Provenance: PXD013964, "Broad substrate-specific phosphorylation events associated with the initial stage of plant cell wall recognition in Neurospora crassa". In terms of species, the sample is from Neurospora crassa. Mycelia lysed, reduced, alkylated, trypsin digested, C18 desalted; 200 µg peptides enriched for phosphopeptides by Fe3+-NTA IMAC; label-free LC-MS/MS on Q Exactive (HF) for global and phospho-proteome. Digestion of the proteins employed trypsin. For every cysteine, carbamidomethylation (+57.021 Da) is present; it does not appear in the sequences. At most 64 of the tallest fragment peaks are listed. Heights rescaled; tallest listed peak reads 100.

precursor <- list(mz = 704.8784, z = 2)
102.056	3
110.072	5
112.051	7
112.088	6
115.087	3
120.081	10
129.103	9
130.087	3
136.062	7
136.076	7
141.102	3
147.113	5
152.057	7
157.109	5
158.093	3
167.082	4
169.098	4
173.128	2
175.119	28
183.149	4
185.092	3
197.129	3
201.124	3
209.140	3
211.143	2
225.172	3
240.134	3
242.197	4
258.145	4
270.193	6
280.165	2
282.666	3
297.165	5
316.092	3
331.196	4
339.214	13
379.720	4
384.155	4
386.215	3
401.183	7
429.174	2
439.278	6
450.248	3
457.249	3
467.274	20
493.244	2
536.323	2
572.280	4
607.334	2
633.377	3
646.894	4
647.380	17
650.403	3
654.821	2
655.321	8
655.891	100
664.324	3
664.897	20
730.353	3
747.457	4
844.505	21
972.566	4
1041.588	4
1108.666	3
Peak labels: y1 +R (175.119) | y6 (650.403) | y7 +P (747.457) | y8 +P (844.505) | y9 +Q (972.566) | b2 +RI (270.193) | y1-H2O (157.109) | y1-NH3 (158.093) | y5-NH3 (536.323) | y6-NH3 (633.377) | y10-H3PO4 (1041.588) | b3-H3PO4 (339.214) | b4-H3PO4 (467.274) | b6-H3PO4 2+ (331.196) | b7-H3PO4 2+ (379.720) | a2 (242.197) | prec-H3PO4 2+ (655.891) | int. PA-CO (141.102) | int. PA (169.098) | immonium R-NH3 (112.088)
Top candidate: RIS[+79.9663]QPPPPPAIR
Probability: 99%
PTMs: phosphorylation on S3
Elemental formula: C60H102N19O18P
Theoretical neutral mass: 1407.7388 Da
Intensity explained: 53%
Source protein: S-adenosylmethionine-dependent methyltransferase-like protein (NCU00486, Q7RWU1)
Residues: 264-275
Protein's organism: Neurospora crassa
Precursor neutral mass: 1407.742 Da